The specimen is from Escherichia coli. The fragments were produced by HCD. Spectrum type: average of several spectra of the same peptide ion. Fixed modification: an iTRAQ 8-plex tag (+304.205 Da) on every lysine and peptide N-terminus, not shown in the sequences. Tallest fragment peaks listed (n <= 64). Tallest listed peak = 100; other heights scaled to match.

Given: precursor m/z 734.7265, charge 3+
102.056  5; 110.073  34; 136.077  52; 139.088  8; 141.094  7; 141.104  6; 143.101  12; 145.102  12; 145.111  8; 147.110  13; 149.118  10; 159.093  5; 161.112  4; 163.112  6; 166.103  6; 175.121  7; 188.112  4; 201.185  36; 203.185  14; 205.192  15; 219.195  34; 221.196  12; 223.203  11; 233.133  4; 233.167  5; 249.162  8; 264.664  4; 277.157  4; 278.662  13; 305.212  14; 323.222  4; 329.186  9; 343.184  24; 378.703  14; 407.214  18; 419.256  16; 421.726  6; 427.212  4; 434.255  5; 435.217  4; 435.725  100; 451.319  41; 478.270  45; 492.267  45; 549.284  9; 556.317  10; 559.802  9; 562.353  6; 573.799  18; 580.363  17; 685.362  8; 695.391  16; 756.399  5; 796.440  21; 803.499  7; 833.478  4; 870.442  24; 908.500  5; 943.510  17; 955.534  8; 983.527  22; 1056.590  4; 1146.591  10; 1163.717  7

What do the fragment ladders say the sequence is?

Precursor m/z = 734.7265, charge = 3+, neutral mass = 2201.158 Da.

In the y series, reading runs from the C-terminus and begins at water plus a proton (19.018):
y1 451.319: +432.301 = K(+304.21)
y2 580.363: +129.044 = E
y3 695.391: +115.028 = D
y4 796.440: +101.049 = T
y5 943.510: +147.070 = F
y6 1056.590: +113.080 = L/I
Remaining mass between the last y ion and MH+: 1145.57 = an unresolved gap

b-ion ladder, read starting at the N-terminus, from a single proton (1.007):
b1 419.256: +418.249 = N with the terminal +304.21
b2 556.317: +137.061 = H
b3 685.362: +129.045 = E
b4 756.399: +71.037 = A
b 870.442: +114.043 = possibly N, or G + G
b 983.527: +113.085 = L/I
b 1146.591: +163.064 = Y

That gives NHEA{114.043}LYLFTDEK; these steps do not settle the rest. Read L as L or I.

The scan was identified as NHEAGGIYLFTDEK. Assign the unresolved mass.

The gap of 114.043 is GG, calculated 114.043.
Its calculated mass is 2201.158 Da, and the precursor gives 2201.158.

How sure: 0.99
What each peak is: y1 at 451.319, y2 at 580.363, y3 at 695.391, y4 at 796.440, y5 at 943.510, y6 at 1056.590, b1 at 419.256, b2 at 556.317, b2^2 at 278.662, b3 at 685.362, b3^2 at 343.184, b4 at 756.399, b4^2 at 378.703, b5^2 at 407.214, b6 at 870.442, b6^2 at 435.725, b7 at 983.527, b7^2 at 492.267, b8 at 1146.591, b8^2 at 573.799, y2-18 at 562.353, b6-17^2 at 427.212, a7 at 955.534, internal-IY-28 at 249.162, internal-IY at 277.157, E immonium at 102.056, H immonium at 110.073, Y immonium at 136.077, tag ion at 305.212